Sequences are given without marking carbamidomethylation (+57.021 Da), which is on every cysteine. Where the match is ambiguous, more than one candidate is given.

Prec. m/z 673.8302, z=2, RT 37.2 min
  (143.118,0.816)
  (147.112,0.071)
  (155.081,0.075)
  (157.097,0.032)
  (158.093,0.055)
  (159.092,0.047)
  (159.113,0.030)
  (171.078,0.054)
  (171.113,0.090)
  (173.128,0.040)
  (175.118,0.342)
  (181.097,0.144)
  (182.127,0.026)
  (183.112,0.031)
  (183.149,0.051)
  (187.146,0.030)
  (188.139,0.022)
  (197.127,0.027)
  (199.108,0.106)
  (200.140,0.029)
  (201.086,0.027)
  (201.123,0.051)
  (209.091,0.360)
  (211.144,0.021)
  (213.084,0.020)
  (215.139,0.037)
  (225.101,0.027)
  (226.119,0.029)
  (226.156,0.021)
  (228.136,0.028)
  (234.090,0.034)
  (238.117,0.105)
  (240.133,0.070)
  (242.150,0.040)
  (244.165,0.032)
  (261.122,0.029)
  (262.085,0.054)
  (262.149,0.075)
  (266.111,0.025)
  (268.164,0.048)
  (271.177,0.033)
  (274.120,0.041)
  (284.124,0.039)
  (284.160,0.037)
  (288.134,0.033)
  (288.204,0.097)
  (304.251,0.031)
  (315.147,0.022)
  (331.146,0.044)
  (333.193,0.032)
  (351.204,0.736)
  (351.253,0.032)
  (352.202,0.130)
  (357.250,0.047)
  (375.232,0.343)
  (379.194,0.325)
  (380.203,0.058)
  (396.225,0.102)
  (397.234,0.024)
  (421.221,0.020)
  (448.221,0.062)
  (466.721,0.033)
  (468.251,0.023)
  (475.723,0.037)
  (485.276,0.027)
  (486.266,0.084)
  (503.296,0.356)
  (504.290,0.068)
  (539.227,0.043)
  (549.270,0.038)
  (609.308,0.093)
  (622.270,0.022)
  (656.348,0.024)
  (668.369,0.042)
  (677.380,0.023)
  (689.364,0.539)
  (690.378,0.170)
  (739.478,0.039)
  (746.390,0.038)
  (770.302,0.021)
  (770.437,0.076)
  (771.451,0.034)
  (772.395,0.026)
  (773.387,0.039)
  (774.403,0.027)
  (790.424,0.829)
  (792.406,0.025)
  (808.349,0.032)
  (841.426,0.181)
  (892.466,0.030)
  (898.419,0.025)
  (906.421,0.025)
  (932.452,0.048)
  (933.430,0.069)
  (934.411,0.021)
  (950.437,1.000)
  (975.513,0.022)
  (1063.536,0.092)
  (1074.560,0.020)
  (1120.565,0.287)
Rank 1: EPGLCTWQSLR (confidence 99%)
Chemical formula: C58H91N17O18S
Theoretical neutral mass: 1345.6449 Da
Precursor error: +0.7 ppm
Matched intensity: 66%
Backbone bonds with an ion: 10 of 10
Protein: Metalloproteinase inhibitor 1 (TIMP1, P01033)
Species: Homo sapiens
Observed mass: 1345.646 Da
Order not shown by the fragments: none
Fragment annotation:
ion	m/z
int. GL-CO	143.118
int. PG	155.081
y1-NH3	158.093
imm W	159.092
int. GL	171.113
int. SL-CO	173.128
y1	175.118
int. SL-H2O	183.112
a2	199.108
int. SL	201.123
b2-H2O	209.091
int. CT-CO	234.090
int. CT	262.085
b3-H2O	266.111
int. PGL	268.164
y2-NH3	271.177
int. LC	274.120
b3	284.124
int. TW	288.134
y2	288.204
int. WQ	315.147
int. GLC	331.146
y3	375.232
b4-H2O	379.194
y7-H2O^2	466.721
y7^2	475.723
y4-H2O	485.276
y4-NH3	486.266
y4	503.296
b5-H2O	539.227
y10^2	609.308
y5	689.364
y6-H2O	772.395
y6-NH3	773.387
y6	790.424
y7-H2O	932.452
y7-NH3	933.430
y7	950.437
y8	1063.536
y9	1120.565

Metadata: Organism: Homo sapiens. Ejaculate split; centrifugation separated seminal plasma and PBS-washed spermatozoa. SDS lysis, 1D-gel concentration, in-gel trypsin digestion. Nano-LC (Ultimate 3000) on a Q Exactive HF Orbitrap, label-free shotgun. Experimental condition: material: whole ejaculate; clinical group: healthy normozoospermic fertile. The proteins had been digested by trypsin. Note that the instrument was Q Exactive HF.